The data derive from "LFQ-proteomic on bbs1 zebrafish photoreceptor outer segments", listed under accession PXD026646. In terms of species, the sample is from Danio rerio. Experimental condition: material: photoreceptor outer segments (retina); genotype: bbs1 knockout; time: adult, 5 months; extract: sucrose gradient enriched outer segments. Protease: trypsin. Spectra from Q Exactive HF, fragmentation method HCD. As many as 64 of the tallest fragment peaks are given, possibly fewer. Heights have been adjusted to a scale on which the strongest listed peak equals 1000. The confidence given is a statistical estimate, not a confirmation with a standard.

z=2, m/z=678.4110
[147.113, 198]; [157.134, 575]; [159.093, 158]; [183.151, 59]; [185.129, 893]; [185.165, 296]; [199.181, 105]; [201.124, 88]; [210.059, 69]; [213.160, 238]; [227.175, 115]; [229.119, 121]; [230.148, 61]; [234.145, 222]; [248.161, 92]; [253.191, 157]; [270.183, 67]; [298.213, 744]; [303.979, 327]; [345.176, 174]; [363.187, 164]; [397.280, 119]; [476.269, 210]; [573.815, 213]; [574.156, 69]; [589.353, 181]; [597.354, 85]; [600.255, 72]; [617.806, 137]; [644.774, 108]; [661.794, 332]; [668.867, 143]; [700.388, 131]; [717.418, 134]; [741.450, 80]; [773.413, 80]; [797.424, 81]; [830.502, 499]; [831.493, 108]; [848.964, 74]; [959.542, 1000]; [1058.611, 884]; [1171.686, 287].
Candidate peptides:
#1 ALLVELQLLESK, 99%
PTMs: none; Explained intensity: 74%; Protein match: 26S proteasome non-ATPase regulatory subunit 11A (psmd11a, F6P3G4); Location: 163-174
Fragment ions: 959.542 -> y8 | 185.129 -> b2 | 1058.611 -> y9 | 298.213 -> b3 | 157.134 -> a2 | 830.502 -> y7 | 185.165 -> internal LV-28 | 1171.686 -> y10 | 213.160 -> internal LV | 234.145 -> y2 | 476.269 -> y4 | 147.113 -> y1 | 589.353 -> y5 | 345.176 -> y3-18 | 363.187 -> y3 | 717.418 -> y6 | 700.388 -> y6-17 | 229.119 -> internal VE | 397.280 -> b4 | 227.175 -> internal LL | 199.181 -> internal LL-28 | 201.124 -> internal VE-28